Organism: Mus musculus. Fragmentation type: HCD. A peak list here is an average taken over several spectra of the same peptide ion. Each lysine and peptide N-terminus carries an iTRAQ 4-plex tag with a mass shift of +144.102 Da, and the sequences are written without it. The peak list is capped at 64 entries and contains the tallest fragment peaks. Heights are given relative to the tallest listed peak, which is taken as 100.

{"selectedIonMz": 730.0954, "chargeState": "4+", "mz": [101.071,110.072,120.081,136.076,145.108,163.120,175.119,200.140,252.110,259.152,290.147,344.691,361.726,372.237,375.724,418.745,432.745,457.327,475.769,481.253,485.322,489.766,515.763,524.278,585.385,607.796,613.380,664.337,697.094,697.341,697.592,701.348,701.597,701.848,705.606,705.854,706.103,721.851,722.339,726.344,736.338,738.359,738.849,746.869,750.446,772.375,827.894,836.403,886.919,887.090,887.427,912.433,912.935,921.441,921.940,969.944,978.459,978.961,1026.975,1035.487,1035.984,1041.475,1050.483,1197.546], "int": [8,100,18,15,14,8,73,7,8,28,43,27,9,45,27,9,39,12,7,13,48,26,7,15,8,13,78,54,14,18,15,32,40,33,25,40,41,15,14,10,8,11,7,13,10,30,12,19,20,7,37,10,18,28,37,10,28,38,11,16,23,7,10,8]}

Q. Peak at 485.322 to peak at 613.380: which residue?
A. The step is 128.058; glutamine (Q) has residue mass 128.059 and matches it.

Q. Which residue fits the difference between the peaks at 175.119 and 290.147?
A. The spacing of 115.028 matches aspartate (D), whose residue mass is 115.027.

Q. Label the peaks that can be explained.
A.
175.119  y1
290.147  y2
344.691  y5^2
607.796  y9^2
664.337  y10^2
721.851  y11^2
772.375  y12^2
836.403  y13^2
259.152  b1
372.237  b2
485.322  b3
613.380  b4
750.446  b5
375.724  b5^2
432.745  b6^2
489.766  b7^2
887.427  y7-17
1050.483  y8-17
1197.546  y9-17
827.894  y13-17^2
921.441  y15-98^2
978.459  y16-98^2
1035.487  y17-98^2
481.253  b7-17^2
524.278  b8-98^2
746.869  b12-98^2
457.327  a3
585.385  a4
705.606  precursor-98^4
252.110  internal HN
101.071  Q immonium
110.072  H immonium
120.081  F immonium
136.076  Y immonium
145.108  whole tag
705.854  precursor-98^4 13C
706.103  precursor-98^4 13C2
921.940  y15-98^2 13C
978.961  y16-98^2 13C
1035.984  y17-98^2 13C

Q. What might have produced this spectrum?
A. NLLQHNNS[+79.9663]TQTDIFYTDRLEDR
Est. probability: 95%

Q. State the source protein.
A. Disks large homolog 5 (Dlg5, E9Q9R9), residues 834 to 855.

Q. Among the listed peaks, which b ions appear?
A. b1, b2, b3, b4, b5, b6 and b7.

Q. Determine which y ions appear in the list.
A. y1, y2, y5, y9, y10, y11, y12 and y13.